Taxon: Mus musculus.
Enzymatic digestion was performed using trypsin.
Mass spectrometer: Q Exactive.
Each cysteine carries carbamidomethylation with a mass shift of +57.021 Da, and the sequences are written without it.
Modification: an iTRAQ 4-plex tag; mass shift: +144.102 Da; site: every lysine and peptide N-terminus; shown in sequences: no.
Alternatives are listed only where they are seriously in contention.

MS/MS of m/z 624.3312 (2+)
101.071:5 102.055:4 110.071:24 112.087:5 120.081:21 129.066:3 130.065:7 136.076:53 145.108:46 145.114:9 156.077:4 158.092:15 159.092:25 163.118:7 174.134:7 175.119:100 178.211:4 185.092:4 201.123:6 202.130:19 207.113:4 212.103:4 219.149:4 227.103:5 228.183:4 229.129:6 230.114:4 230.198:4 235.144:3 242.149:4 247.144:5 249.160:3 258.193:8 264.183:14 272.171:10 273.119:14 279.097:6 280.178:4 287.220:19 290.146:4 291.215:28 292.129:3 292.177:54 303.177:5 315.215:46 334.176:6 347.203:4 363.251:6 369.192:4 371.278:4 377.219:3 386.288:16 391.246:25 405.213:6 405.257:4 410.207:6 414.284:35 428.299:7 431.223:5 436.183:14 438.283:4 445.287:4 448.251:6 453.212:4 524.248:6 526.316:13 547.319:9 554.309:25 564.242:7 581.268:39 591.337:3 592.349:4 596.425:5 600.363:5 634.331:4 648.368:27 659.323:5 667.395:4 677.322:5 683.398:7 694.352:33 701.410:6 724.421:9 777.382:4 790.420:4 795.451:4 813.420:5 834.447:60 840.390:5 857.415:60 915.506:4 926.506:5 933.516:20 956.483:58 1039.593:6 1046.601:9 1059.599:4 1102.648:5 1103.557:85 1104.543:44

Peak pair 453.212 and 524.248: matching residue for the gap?
gap=71.036; residue=alanine (A); residue mass=71.037

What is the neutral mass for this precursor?
1246.648 Da, found by subtracting 1.00728 from the m/z and multiplying the difference by 2.

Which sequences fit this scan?
FVYLGAYDR
Est. probability: 0.99
Other contenders: -

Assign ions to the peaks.
| m/z | ion |
|---|---|
| 101.071 | GA-CO internal |
| 112.087 | R-NH3 immonium |
| 120.081 | F immonium |
| 129.066 | GA internal |
| 136.076 | Y immonium |
| 145.108 | intact tag |
| 158.092 | y1-NH3+ |
| 175.119 | y1+ |
| 242.149 | LGA internal |
| 264.183 | a1+ |
| 273.119 | y2-NH3+ |
| 279.097 | YD internal |
| 290.146 | y2+ |
| 292.129 | GAY internal |
| 292.177 | b1+ |
| 334.176 | YLG internal |
| 363.251 | a2+ |
| 391.246 | b2+ |
| 405.213 | YLGA internal |
| 436.183 | y3-NH3+ |
| 453.212 | y3+ |
| 524.248 | y4+ |
| 526.316 | a3+ |
| 554.309 | b3+ |
| 564.242 | y5-NH3+ |
| 581.268 | y5+ |
| 667.395 | b4+ |
| 677.322 | y6-NH3+ |
| 694.352 | y6+ |
| 724.421 | b5+ |
| 795.451 | b6+ |
| 840.390 | y7-NH3+ |
| 857.415 | y7+ |
| 956.483 | y8+ |

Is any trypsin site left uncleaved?
Missed sites: 0.

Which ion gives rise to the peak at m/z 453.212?
Assignment for m/z 453.212: y3+, i.e. the last 3 residues (YDR), charge 1+.

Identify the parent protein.
Organic cation/carnitine transporter 2 (Slc22a5, Q9Z0E8), residues 480 to 488; it is shared, with other genes numbering 1.